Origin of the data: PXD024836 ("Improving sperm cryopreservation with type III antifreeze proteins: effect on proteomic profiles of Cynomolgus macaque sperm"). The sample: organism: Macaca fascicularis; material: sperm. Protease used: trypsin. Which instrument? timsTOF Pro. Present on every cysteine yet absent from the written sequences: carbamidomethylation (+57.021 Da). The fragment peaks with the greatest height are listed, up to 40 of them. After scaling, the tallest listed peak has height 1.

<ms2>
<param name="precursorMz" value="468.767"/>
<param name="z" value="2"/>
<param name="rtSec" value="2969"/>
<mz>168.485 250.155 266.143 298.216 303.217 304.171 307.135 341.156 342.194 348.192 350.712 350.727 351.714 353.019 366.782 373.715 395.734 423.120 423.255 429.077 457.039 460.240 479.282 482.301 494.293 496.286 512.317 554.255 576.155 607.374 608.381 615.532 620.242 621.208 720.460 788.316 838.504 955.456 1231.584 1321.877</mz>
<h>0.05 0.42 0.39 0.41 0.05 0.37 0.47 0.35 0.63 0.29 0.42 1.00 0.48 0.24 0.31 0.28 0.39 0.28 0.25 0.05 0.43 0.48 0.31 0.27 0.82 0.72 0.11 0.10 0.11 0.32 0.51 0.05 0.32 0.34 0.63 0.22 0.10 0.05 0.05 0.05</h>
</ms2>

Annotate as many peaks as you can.
ion	m/z
int(LAY)	348.192
y3	423.255
y4	494.293
b5-H2O	496.286
y5	607.374
y6	720.460

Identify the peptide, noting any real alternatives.
TDILAYLK, confident, 98%

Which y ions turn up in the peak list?
y3, y4, y5 and y6.

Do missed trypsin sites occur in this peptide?
Zero missed sites.